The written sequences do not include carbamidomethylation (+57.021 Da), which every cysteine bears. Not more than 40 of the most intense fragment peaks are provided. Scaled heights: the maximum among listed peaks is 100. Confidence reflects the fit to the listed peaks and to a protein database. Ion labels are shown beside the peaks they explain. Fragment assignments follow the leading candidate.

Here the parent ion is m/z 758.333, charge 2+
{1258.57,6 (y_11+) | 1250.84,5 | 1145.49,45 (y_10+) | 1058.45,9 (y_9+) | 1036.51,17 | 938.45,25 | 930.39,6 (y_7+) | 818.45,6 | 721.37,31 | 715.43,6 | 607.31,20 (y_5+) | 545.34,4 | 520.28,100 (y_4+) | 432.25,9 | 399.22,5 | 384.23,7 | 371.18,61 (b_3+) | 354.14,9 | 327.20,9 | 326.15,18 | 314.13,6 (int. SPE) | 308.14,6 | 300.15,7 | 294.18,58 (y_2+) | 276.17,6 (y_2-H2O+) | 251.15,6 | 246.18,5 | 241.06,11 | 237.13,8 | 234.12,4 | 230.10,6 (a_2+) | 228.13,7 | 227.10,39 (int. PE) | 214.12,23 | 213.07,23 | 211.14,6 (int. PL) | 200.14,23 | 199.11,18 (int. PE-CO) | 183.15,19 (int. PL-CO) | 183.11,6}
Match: CPLSGACYSPEFK [99%]
Molecular formula: C66H98N16O21S2; Intensity explained: 59%; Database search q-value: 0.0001; From protein: Coatomer subunit alpha (COPA, P53621); Position in protein: 1185-1197; Species: Homo sapiens

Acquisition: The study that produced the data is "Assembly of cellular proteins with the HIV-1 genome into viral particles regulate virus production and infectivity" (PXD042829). The sample is from Homo sapiens. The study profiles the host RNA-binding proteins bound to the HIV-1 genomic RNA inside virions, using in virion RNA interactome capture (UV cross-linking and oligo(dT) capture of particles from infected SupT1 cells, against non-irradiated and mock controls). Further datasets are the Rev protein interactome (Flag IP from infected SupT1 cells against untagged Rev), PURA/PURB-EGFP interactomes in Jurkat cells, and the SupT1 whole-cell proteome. Sample conditions: strain: SupT1; material: Flag immunoprecipitate from cell lysate. Digestion protease: trypsin. Measured on Q Exactive. These are deconvoluted peaks, so an ion of higher charge, the precursor included, can appear at its 1+ m/z.